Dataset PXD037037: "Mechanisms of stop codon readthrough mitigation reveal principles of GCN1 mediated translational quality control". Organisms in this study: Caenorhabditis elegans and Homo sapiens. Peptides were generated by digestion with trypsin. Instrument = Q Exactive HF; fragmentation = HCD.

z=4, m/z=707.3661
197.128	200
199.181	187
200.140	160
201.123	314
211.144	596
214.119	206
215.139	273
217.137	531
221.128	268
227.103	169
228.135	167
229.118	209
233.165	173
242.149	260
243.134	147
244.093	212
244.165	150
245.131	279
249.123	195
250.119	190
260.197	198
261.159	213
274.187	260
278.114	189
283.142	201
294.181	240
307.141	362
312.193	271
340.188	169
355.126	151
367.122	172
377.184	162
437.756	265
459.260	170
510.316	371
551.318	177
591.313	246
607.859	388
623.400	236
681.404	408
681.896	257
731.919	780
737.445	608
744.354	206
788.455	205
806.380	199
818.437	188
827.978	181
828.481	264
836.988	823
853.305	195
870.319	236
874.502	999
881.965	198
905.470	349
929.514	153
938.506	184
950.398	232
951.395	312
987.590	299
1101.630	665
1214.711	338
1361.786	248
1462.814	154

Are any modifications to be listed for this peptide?
No, there is none to report.

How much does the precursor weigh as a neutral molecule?
2825.435 Da, calculated as (m/z − 1.00728) × 4.

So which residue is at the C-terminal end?
R, that is, arginine.

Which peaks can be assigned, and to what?
274.187: y2, 510.316: y4, 623.400: y5, 737.445: y6, 874.502: y7, 437.756: y7^2, 987.590: y8, 1101.630: y9, 551.318: y9^2, 1214.711: y10, 607.859: y10^2, 1361.786: y11, 681.404: y11^2, 1462.814: y12, 731.919: y12^2, 788.455: y13^2, 836.988: y14^2, 929.514: y16^2, 870.319: b8, 827.978: y14-H2O^2, 828.481: y14-NH3^2, 853.305: b8-NH3, 951.395: b9-H2O, 197.128: internal-LT-H2O, 200.140: internal-LN-CO, 211.144: internal-PL, 214.119: internal-VN, 215.139: internal-LT, 221.128: internal-TF-CO, 228.135: internal-LN, 233.165: internal-FL-CO, 244.093: internal-EN, 249.123: internal-TF, 250.119: internal-NY-CO, 261.159: internal-FL, 278.114: internal-NY, 283.142: internal-NAP, 294.181: internal-PLT-H2O, 312.193: internal-PLT, 377.184: internal-NYV, 459.260: internal-PLTF

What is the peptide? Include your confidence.
GGGYEENYVNAPLTFLNIHNIHVVR - 99%

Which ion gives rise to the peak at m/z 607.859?
m/z 607.859 is y10^2: the last 10 residues (LNIHNIHVVR), charge 2+.

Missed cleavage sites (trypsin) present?
None present.